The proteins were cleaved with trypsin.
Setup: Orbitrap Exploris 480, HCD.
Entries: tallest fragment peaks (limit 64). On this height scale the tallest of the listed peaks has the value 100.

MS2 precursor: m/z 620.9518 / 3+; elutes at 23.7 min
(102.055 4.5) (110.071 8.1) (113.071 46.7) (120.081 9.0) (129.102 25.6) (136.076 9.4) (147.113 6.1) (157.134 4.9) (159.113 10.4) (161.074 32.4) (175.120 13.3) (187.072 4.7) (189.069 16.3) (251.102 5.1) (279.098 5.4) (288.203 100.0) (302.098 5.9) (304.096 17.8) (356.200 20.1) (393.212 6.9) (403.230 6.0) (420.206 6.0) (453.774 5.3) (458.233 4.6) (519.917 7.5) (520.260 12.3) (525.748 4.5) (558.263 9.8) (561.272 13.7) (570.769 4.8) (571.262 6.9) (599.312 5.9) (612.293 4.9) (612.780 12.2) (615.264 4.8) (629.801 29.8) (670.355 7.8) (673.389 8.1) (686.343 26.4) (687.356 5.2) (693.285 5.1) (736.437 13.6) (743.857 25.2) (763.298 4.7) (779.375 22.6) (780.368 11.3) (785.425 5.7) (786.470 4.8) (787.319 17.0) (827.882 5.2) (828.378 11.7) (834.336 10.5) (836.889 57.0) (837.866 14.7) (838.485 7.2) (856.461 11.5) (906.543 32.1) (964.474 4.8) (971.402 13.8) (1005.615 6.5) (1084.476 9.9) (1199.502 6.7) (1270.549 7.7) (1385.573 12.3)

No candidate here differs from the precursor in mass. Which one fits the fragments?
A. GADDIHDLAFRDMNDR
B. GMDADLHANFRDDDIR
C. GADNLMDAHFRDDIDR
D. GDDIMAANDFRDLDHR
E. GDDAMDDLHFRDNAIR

B, peptide GMDADLHANFRDDDIR. b and y ions with a match: 1 for A, 13 for B, 2 for C, 2 for D and 4 for E.

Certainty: very strong, 99%
Peak annotations:
175.120  y1
288.203  y2
403.230  y3
525.748  y8++
561.272  y9++
629.801  y10++
686.343  y11++
743.857  y12++
779.375  y13++
519.917  y13+++
836.889  y14++
558.263  y14+++
189.069  b2
304.096  b3
787.319  b14++
827.882  y14-H2O++
828.378  y14-NH3++
161.074  a2
187.072  int DA
302.098  int DAD
110.071  imm. H
120.081  imm. F